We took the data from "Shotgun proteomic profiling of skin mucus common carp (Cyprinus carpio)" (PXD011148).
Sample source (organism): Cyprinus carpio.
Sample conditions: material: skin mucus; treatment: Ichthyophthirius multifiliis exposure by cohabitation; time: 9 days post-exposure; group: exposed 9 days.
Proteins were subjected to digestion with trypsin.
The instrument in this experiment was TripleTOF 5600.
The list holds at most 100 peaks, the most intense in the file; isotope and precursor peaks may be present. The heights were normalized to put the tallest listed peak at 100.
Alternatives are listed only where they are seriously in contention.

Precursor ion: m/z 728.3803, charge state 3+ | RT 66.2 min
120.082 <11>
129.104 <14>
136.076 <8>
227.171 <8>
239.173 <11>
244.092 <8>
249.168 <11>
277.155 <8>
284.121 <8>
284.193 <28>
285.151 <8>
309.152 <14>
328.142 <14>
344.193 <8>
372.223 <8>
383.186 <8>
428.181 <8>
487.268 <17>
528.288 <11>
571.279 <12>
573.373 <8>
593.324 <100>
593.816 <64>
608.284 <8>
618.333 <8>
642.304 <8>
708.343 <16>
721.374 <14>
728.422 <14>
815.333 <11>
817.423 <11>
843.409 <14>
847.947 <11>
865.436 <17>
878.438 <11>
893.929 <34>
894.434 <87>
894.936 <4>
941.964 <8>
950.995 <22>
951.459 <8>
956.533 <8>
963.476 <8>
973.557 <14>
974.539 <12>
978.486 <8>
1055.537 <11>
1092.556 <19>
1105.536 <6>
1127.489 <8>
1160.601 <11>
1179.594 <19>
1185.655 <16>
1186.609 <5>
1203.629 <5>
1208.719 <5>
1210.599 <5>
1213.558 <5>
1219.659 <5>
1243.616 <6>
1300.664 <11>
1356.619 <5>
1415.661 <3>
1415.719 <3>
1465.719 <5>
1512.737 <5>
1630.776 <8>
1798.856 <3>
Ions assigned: 618.333 = y5; 973.557 = y8; 487.268 = y8^2; 593.324 = y10^2; 1300.664 = y11; 1415.661 = y12; 708.343 = y12^2; 865.436 = y16^2; 893.929 = y17^2; 284.193 = b3; 1210.599 = b13; 956.533 = y8-NH3; 642.304 = y11-NH3^2; 941.964 = y18-NH3^2
Possible sequences:
1. IGIIGGSGLDDPDILEGRTER | 90%
Modifications: none | Precursor error: -1.8 ppm | Share of listed intensity explained: 30% | Stretches of unproven order: I1-I3, G6-L9, P12-D13, I14-E16, G17-R21